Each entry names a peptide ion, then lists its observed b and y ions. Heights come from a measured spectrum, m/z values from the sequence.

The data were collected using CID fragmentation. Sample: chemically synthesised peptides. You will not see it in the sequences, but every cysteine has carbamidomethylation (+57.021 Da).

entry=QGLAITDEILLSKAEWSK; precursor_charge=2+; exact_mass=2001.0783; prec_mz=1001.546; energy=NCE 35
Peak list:
420.224	30.0% y3
549.267	30.0% y4
620.304	40.0% y5
652.366	10.0% y11^2
748.399	30.0% y6
760.404	10.0% y13^2
816.946	30.0% y14^2
828.410	20.0% b8
835.431	100.0% y7
852.464	40.0% y15^2
909.006	10.0% y16^2
928.494	30.0% b17^2
937.517	20.0% y17^2
941.494	20.0% b9
948.515	70.0% y8
1054.578	20.0% b10
1061.599	70.0% y9
1167.662	20.0% b11
1174.683	30.0% y10
1303.726	40.0% y11
1418.753	30.0% y12
1519.800	70.0% y13
1582.869	20.0% b15
1632.884	10.0% y14

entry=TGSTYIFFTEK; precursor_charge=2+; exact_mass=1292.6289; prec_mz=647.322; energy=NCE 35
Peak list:
246.108	4.0% b3
276.155	4.0% y2
347.156	6.0% b4
377.203	22.0% y3
474.247	21.0% y7^2
510.219	17.0% b5
524.271	44.0% y4
568.287	11.0% y9^2
596.798	3.0% y10^2
623.304	32.0% b6
671.340	95.0% y5
770.372	12.0% b7
784.424	100.0% y6
917.440	10.0% b8
947.487	66.0% y7
1018.488	3.0% b9
1048.535	31.0% y8
1135.567	22.0% y9
1147.531	5.0% b10
1192.589	3.0% y10

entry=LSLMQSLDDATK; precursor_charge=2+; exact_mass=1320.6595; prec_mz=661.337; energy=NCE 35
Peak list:
201.123	3.0% b2
248.160	8.0% y2
314.207	15.0% b3
319.198	8.0% y3
434.225	19.0% y4
439.217	6.0% y8^2
445.248	14.0% b4
504.737	9.0% y9^2
549.251	36.0% y5
561.279	46.0% y10^2
573.307	25.0% b5
604.795	9.0% y11^2
749.368	100.0% y7
773.423	8.0% b7
877.426	67.0% y8
888.450	10.0% b8
1003.477	8.0% b9
1008.467	58.0% y9
1074.514	10.0% b10
1121.551	19.0% y10
1175.561	6.0% b11
1208.583	6.0% y11

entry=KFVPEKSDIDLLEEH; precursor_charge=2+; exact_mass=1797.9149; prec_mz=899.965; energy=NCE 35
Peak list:
276.171	2.0% b2
285.119	9.0% y2
375.239	58.0% b3
414.162	16.0% y3
472.292	3.0% b4
522.790	1.0% b9^2
527.246	21.0% y4
580.303	1.0% b10^2
599.801	8.0% y10^2
601.334	18.0% b5
636.845	3.0% b11^2
640.330	86.0% y5
664.322	4.0% y11^2
693.387	8.0% b12^2
712.849	100.0% y12^2
729.429	26.0% b6
755.357	31.0% y6
757.909	9.0% b13^2
762.383	62.0% y13^2
816.461	5.0% b7
822.430	39.0% b14^2
835.917	99.0% y14^2
868.441	63.0% y7

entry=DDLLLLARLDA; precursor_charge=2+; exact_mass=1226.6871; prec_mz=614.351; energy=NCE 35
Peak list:
205.082	5.0% y2
318.166	6.0% y3
344.145	9.0% b3
386.240	1.0% y7^2
455.771	21.0% b8^2
457.229	19.0% b4
474.267	22.0% y4
499.324	3.0% y9^2
512.313	4.0% b9^2
545.304	28.0% y5
556.837	2.0% y10^2
570.313	100.0% b5
658.388	28.0% y6
683.397	28.0% b6
754.435	23.0% b7
771.472	21.0% y7
884.556	4.0% y8
910.536	29.0% b8
1023.620	19.0% b9

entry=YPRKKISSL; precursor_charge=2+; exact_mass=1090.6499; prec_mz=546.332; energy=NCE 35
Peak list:
219.134	12.0% y2
261.123	2.0% b2
306.166	6.0% y3
337.211	6.0% b5^2
338.224	1.0% y6^2
393.753	28.0% b6^2
416.274	14.0% y7^2
417.224	9.0% b3
419.250	7.0% y4
437.269	74.0% b7^2
464.801	30.0% y8^2
480.785	100.0% b8^2
673.414	33.0% b5
675.440	10.0% y6
786.498	43.0% b6
831.541	4.0% y7
873.531	7.0% b7
928.594	2.0% y8

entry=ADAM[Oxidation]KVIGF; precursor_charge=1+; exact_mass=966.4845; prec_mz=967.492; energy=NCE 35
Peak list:
405.144	11.0% b4
533.239	16.0% b5
563.355	6.0% y5
632.307	64.0% b6
710.391	4.0% y6
745.391	100.0% b7
781.428	25.0% y7
802.413	29.0% b8

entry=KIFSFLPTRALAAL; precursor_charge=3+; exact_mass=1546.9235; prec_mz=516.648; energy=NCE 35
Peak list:
203.139	4.0% y2
274.176	5.0% y3
368.723	6.0% b6^2
406.753	23.0% y8^2
545.824	1.0% b9^2
581.343	2.0% b10^2
623.355	8.0% b5
637.885	24.0% b11^2
673.403	34.0% b12^2
708.922	100.0% b13^2
710.422	17.0% y13^2
736.439	9.0% b6
812.499	9.0% y8

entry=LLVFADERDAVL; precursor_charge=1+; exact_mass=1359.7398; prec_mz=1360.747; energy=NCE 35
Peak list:
544.349	1.0% b5
573.336	20.0% y5
659.376	2.0% b6
702.378	100.0% y6
788.419	3.0% b7
817.405	5.0% y7
888.442	3.0% y8
944.520	14.0% b8
1035.510	3.0% y9
1059.547	54.0% b9
1130.584	15.0% b10
1134.579	5.0% y10
1229.652	39.0% b11
1247.663	54.0% y11

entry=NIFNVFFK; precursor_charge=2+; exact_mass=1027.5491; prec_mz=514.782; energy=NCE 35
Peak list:
228.134	21.0% b2
294.181	2.0% y2
375.203	4.0% b3
441.250	2.0% y3
457.760	2.0% y7^2
540.318	1.0% y4
588.314	2.0% b5
654.361	5.0% y5
735.382	2.0% b6
801.429	100.0% y6
882.451	1.0% b7

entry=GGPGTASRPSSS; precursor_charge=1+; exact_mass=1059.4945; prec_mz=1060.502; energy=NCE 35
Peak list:
370.172	2.0% b5
377.167	5.0% y4
528.241	6.0% b7
620.300	11.0% y6
684.342	100.0% b8
691.337	23.0% y7
792.385	12.0% y8
849.406	6.0% y9
868.427	7.0% b10
946.459	23.0% y10
955.459	75.0% b11
1003.480	21.0% y11

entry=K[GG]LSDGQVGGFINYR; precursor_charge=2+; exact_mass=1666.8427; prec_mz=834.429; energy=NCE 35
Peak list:
338.182	11.0% y2
356.229	24.0% b2
443.261	9.0% b3
452.225	31.0% y3
558.288	31.0% b4
565.309	30.0% y4
613.302	1.0% y11^2
615.310	5.0% b5
656.818	2.0% y12^2
712.378	14.0% y5
713.360	6.0% y13^2
743.368	23.0% b6
747.373	2.0% b13^2
769.399	24.0% y6
826.421	100.0% y7
842.437	15.0% b7
899.458	12.0% b8
925.489	46.0% y8
956.480	7.0% b9
1053.548	7.0% y9
1103.548	18.0% b10
1110.569	62.0% y10
1216.632	25.0% b11
1225.596	22.0% y11
1312.628	77.0% y12
1330.675	8.0% b12
1425.712	5.0% y13
1493.738	7.0% b13

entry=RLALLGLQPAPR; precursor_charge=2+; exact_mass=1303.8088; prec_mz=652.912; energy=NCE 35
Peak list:
270.192	12.0% b2
272.172	12.0% y2
312.713	2.0% b6^2
341.230	3.0% b3
343.209	4.0% y3
369.255	5.0% b7^2
369.716	2.0% y7^2
426.259	8.0% y8^2
433.285	12.0% b8^2
440.262	38.0% y4
454.314	9.0% b4
481.811	8.0% b9^2
482.801	2.0% y9^2
517.329	4.0% b10^2
518.319	47.0% y10^2
565.856	5.0% b11^2
567.398	18.0% b5
568.320	16.0% y5
624.419	31.0% b6
681.404	6.0% y6
737.503	22.0% b7
738.426	52.0% y7
851.510	30.0% y8
865.562	100.0% b8
962.615	4.0% b9
964.594	20.0% y9
1033.652	72.0% b10
1035.631	51.0% y10
1130.704	15.0% b11
1148.715	68.0% y11

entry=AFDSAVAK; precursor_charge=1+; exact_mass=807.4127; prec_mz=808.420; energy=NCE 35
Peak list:
317.218	27.0% y3
334.140	19.0% b3
388.255	13.0% y4
421.172	8.0% b4
475.287	100.0% y5
492.209	61.0% b5
590.314	21.0% y6
591.277	62.0% b6
662.314	35.0% b7
737.383	3.0% y7